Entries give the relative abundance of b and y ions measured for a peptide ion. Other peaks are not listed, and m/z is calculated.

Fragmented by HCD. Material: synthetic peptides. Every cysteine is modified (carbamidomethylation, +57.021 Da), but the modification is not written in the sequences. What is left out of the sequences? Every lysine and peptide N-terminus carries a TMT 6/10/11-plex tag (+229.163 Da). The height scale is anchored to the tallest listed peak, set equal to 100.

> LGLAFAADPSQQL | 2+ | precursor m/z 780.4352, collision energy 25
260.1605	20	y2
343.2543	3	b1
388.2191	4	y3
475.2511	1	y4
513.3598	4	b3
572.3038	33	y5
584.3969	12	b4
687.3308	8	y6
731.4653	14	b5
758.3679	1	y7
802.5024	15	b6
829.4050	2	y8
873.5396	27	b7
988.5665	100	b8
1085.6193	2	b9
1172.6512	13	b10
1300.7098	20	b11

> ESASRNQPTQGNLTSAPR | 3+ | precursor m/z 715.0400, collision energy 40
175.1190	33	y1
266.1479	2	y5 2+
272.1717	39	y2
343.2088	14	y3
359.2128	28	b1
380.7112	22	b5 2+
430.2408	20	y4
437.7326	16	b6 2+
446.2448	23	b2
472.2514	1	y9 2+
501.7619	24	b7 2+
517.2819	33	b3
531.2885	25	y5
550.2883	5	b8 2+
571.3016	5	y11 2+
600.8121	15	b9 2+
604.3140	26	b4
644.3726	14	y6
664.8414	18	b10 2+
692.3524	1	y13 2+
693.3522	26	b11 2+
750.3737	100	b12 2+
758.4155	12	y7
760.4151	6	b5
770.4030	4	y14 2+
806.9156	26	b13 2+
813.9189	6	y15 2+
815.4370	52	y8
849.4375	11	y16 2+
857.4395	48	b14 2+
874.4580	12	b6
892.9536	37	y17 2+
900.9555	19	b15 2+
936.4741	9	b16 2+
943.4955	30	y9
985.0005	22	b17 2+
1002.5166	8	b7
1044.5432	25	y10
1099.5693	2	b8
1141.5961	78	y11
1200.6171	2	b9
1269.6545	10	y12
1328.6757	2	b10
1383.6975	14	y13
1385.6970	2	b11
1499.7400	2	b12

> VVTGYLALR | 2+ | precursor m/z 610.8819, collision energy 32
175.1190	100	y1
288.2030	10	y2
329.2386	41	b1
428.3070	20	b2
586.3762	18	b4
692.4090	20	y6
749.4395	56	b5
793.4567	39	y7
862.5236	52	b6
892.5251	87	y8
933.5607	79	b7
1046.6448	41	b8

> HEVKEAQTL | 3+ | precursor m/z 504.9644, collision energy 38
132.1019	21	y1
184.1182	3	b1 2+
233.1496	27	y2
248.6395	17	b2 2+
298.1737	12	b3 2+
367.2291	24	b1
476.8026	49	b4 2+
496.2717	32	b2
541.3240	87	b5 2+
576.8425	100	b6 2+
595.3401	6	b3
640.8718	64	b7 2+
691.3956	6	b8 2+
918.5458	1	y6

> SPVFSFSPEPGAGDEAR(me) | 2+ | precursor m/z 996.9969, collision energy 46
189.1346	78	y1
260.1717	59	y2
317.2022	100	b1
389.2143	56	y3
414.2550	11	b2
504.2412	3	y4
513.3234	45	b3
561.2627	4	y5
632.2998	3	y6
660.3918	24	b4
689.3213	4	y7
747.4238	19	b5
786.3741	35	y8
894.4922	5	b6
981.5243	3	b7
1012.4694	6	y10
1099.5015	2	y11
1333.6019	2	y13
1480.6703	1	y14